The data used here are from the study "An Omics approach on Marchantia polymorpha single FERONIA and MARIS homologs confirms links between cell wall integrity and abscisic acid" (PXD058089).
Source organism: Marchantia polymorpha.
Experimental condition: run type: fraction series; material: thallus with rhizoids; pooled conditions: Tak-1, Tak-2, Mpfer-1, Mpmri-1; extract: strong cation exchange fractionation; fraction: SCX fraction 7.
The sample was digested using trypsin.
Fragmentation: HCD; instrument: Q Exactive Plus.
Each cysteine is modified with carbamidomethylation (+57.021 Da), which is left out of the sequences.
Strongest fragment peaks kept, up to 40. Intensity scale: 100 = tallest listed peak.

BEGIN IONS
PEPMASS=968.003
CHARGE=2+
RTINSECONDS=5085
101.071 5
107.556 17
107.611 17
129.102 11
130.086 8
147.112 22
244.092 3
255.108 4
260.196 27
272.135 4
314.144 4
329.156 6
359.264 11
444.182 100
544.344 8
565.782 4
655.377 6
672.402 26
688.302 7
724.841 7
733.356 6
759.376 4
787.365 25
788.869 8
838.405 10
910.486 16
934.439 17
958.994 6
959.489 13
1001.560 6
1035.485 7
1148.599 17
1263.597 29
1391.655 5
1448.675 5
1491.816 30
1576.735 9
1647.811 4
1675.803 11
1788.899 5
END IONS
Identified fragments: 444.182 (b4) | 1491.816 (y13) | 1263.597 (b11) | 260.196 (y2) | 672.402 (y6) | 787.365 (b7) | 147.112 (y1) | 934.439 (b8) | 910.486 (y16^2) | 959.489 (prec-17^2) | 359.264 (y3) | 129.102 (y1-18) | 1675.803 (b15) | 838.405 (b15^2) | 1576.735 (b14) | 788.869 (b14^2) | 130.086 (y1-17) | 544.344 (y5) | 688.302 (b6) | 724.841 (b13^2) | 1035.485 (b9) | 1001.560 (y9) | 329.156 (b3) | 655.377 (y6-17) | 958.994 (prec-18^2) | 1788.899 (b16) | 1448.675 (b13) | 101.071 (imm. Q) | 1391.655 (b12) | 272.135 (b2) | 1647.811 (a15) | 565.782 (b10-18^2) | 759.376 (a7) | 255.108 (b2-17) | 314.144 (int QGQ) | 244.092 (int DQ)
Ranked matches:
* DRGDPFVFTLDQGQVIK: 0.99
Modifications: none
Theoretical neutral mass: 1933.9898 Da
Matched intensity: 89%
Bonds covered: 14 of 16
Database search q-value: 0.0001
Precursor neutral mass: 1933.991 Da
Order not shown by the fragments: P5-F6, L10-D11